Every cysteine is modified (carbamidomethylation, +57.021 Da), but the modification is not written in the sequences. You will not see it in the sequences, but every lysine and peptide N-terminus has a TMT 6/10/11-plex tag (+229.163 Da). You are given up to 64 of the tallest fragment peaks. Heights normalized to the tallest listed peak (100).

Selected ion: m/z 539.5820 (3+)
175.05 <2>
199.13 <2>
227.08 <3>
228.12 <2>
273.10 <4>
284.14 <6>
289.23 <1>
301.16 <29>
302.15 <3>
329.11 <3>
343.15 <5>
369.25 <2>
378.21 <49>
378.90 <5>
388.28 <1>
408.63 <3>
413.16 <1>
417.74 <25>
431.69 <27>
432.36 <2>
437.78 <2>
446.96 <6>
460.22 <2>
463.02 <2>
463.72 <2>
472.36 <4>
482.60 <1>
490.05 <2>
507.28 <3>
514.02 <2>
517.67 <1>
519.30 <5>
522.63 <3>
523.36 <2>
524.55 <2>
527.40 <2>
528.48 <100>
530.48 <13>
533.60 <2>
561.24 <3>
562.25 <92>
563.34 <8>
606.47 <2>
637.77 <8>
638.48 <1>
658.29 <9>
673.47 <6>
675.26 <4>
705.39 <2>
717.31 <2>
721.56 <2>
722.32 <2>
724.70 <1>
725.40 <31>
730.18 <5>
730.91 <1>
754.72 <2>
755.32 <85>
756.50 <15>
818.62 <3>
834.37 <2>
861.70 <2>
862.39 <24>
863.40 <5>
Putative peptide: CGDYHPEGEAPR (almost certain, 99%)
Chemical formula: C65[13C]4H102N19[15N]O23S
Mass error: -0.6 ppm
Share of listed intensity explained: 73%
Cleavages seen: 7 of 11
Protein match: Apolipoprotein B receptor (APOBR, Q0VD83)
Residues: 904-915
Neutral mass: 1615.724 Da
Order taken from the database: C1-D3, E7-G8, P11-R12
Peak identities:
- y3, 343.15
- y7++, 378.21
- b5++, 431.69
- y8++, 446.96
- y4, 472.36
- y9++, 528.48
- b3, 562.25
- b3 M+1, 563.34
- b9++, 637.77
- y6, 658.29
- b10++, 673.47
- b4, 725.40
- y7, 755.32
- y7 M+1, 756.50
- b5, 862.39
- b5 M+1, 863.40

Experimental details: The origin of the sample is Homo sapiens. Sample details: material: bronchoalveolar lavage fluid supernatant; mixed groups: active TB pretreatment and end of treatment in one TMT set; extract: albumin and IgG depleted, C18 StageTip fractionated peptides; fraction: fraction 1. Protease for the digest: trypsin. MS instrument: Orbitrap Fusion Lumos | fragmentation: CID. Fragment tolerance: 0.5 m/z.